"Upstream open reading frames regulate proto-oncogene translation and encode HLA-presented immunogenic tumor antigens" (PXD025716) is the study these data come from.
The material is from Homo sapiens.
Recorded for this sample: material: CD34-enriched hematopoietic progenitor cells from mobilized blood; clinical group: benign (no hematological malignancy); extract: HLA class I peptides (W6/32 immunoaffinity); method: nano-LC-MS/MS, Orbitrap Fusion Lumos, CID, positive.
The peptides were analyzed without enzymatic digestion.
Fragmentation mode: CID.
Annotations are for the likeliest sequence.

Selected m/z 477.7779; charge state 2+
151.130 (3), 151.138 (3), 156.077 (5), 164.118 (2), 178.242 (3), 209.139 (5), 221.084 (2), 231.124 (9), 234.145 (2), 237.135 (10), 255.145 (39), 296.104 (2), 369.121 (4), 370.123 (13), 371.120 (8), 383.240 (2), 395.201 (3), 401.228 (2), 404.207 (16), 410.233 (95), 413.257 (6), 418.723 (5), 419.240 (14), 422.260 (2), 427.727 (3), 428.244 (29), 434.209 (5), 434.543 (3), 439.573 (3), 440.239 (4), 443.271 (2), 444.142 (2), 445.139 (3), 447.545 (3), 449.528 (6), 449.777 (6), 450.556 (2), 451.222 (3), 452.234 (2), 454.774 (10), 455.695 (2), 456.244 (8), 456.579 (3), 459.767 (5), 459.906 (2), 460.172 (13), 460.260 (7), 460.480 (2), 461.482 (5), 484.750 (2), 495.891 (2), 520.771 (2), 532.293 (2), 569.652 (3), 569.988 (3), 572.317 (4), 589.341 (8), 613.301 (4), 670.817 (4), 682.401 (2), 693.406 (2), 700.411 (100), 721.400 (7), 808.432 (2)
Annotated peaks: 255.15 y2; 383.24 y3; 572.32 b6; 700.41 b7; 419.24 b8++; 237.14 y2-H2O; 682.40 b7-H2O; 410.23 b8-H2O++
Top candidate: GRSGLTKHV [probable]
Modified residues: none | Calculated monoisotopic mass: 953.5407 Da | Error: +0.6 ppm | Intensity explained: 50% | Protein match: Zinc finger protein 121 (ZNF121, P58317) | Observed mass: 953.541 Da